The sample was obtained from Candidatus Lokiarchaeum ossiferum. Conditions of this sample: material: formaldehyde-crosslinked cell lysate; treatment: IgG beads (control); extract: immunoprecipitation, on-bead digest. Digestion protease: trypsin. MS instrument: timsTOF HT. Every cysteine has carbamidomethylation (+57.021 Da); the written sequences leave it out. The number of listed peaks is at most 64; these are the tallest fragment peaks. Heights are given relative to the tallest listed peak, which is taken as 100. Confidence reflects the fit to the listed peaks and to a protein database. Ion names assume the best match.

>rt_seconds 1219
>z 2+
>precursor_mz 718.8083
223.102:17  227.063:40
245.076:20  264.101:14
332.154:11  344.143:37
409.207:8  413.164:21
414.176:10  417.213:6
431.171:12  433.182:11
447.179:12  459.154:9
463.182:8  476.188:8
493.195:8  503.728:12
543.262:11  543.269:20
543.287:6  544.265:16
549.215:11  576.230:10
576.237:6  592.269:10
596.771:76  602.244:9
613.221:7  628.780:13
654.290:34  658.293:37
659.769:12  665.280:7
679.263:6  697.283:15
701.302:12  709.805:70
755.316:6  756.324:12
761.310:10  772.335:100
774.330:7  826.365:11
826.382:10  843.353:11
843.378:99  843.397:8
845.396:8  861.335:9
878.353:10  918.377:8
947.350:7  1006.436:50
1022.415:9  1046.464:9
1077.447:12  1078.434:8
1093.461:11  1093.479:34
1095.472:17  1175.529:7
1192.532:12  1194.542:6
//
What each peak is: 543.269 y4, 658.293 y5 +D, 772.335 y6 +N, 843.378 y7 +A, 1006.436 y8 +Y, 503.728 y8^2, 1093.479 y9 +S, 1192.532 y10 +V, 596.771 y10^2, 654.290 y11^2 +D, 245.076 b2 +ED, 344.143 b3 +V, 431.171 b4 +S, 665.280 b6 +YA, 1022.415 b9 +NDQ, 755.316 y6-NH3, 826.365 y7-NH3, 1175.529 y10-NH3, 227.063 b2-H2O, 413.164 b4-H2O, 576.230 b5-H2O, 761.310 b7-H2O, 709.805 precursor-H2O^2
ID: EDVSYANDQMHK - 99%
Calculated mass: 1435.6038 Da; Precursor mass error: -1.2 ppm; Matched intensity: 64%; Bonds covered: 9 of 11; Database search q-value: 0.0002; Protein: Phosphoribosylamine--glycine ligase (purD, A0ABY6HXU8)